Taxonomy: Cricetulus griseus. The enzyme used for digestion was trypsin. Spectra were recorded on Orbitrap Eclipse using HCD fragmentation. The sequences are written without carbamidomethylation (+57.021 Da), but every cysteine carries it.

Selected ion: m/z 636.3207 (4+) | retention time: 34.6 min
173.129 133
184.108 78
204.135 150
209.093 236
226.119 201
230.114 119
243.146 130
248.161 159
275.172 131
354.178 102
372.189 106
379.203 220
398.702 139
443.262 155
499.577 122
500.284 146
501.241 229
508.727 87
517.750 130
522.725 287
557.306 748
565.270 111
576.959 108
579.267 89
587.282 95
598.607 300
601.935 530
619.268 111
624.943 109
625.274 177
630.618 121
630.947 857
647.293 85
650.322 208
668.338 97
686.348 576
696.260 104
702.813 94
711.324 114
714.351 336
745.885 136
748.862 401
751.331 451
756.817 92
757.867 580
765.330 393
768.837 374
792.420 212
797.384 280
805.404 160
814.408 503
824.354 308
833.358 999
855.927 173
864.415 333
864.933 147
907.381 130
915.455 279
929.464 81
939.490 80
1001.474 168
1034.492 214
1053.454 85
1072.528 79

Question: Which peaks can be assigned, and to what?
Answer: y2 +GK 204.14, y3 +A 275.17, y5 +PA 443.26, y6 +G 500.28, y7 +G 557.31, y8 +E 686.35, y9 +Q 814.41, y10 +T 915.46, b6 696.26, b7 +K 824.35, b9 +PL 1034.49, b9^2 517.75, b12^2 +PPA 650.32, b13^2 +Q 714.35, b14^2 +S 757.87, b16^2 +LT 864.93, b16^3 576.96, y8-H2O 668.34, y9-NH3 797.38, y9-H2O^2 398.70, y16-H2O^2 745.89, b14-H2O^2 748.86, b15-H2O^2 805.40, b16-H2O^2 855.93, int(GPA) 226.12, int(TQ) 230.11

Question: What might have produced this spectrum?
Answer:
1. NEGHEEKPLPPAQSLTQEGGPAAGK, probability 99%
Probably co-isolated: NKEDQYEHLDAADMTK (3+), giving b2 243.15, y2 248.16, b3 372.19, y3 379.20, y5 565.27, y7 751.33, y8 864.42, b7 907.38, y9 1001.47